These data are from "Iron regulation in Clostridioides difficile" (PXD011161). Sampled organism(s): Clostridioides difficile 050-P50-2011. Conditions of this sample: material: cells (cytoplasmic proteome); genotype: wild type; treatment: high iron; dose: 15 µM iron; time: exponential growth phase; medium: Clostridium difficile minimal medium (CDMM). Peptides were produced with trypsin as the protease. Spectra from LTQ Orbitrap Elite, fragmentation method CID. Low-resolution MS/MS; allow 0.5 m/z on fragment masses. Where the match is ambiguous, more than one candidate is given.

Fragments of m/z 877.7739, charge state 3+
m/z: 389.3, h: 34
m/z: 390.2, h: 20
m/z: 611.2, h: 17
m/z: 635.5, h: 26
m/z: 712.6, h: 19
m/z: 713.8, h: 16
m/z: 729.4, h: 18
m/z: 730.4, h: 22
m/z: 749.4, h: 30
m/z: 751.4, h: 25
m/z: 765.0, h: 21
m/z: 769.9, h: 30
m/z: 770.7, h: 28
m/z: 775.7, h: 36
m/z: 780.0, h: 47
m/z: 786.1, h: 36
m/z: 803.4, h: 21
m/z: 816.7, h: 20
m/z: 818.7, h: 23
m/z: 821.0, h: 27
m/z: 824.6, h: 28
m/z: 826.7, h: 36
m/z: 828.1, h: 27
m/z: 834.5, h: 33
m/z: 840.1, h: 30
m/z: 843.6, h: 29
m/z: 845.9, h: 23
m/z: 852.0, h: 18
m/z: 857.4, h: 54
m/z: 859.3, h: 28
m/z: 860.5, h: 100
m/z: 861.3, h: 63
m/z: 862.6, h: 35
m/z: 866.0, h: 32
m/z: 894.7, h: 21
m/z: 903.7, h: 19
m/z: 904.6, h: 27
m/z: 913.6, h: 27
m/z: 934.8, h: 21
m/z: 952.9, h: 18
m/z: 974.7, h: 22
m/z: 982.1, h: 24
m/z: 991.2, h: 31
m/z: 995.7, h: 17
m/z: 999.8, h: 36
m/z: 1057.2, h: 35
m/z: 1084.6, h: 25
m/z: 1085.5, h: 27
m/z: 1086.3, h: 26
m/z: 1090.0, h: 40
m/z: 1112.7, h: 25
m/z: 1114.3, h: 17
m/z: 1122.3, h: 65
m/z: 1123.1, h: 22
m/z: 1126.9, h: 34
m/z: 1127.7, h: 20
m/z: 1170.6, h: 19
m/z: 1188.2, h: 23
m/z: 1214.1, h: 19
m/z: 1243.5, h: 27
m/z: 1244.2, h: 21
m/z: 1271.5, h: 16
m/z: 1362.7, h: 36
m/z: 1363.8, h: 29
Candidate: TNM[+15.9949]TGLLQTDASINAGNSGGPLLNQK (90%)
Molecular formula: C108H183N33O41S
Precursor error: +1.1 ppm
Matched intensity: 23%
Bond coverage: 8 of 25
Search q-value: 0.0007
Organism: Clostridioides difficile
Order not shown by the fragments: T1-L6, L7-I13, N14-G16, P21-L23, N24-Q25
Fragment assignments: 389.3 -> y3 +NQK, 712.6 -> y6 +PLL, 826.7 -> y8 +GG, 913.6 -> y9 +S, 635.5 -> y13++, 999.8 -> y20++, 1362.7 -> b13, 803.4 -> b16++ +NAG, 903.7 -> b18++ +NS, 1122.3 -> b23++, 1243.5 -> b25++ +NQ, 894.7 -> b18-H2O++, 1084.6 -> y11 or y22++, 1363.8 -> b13 isotope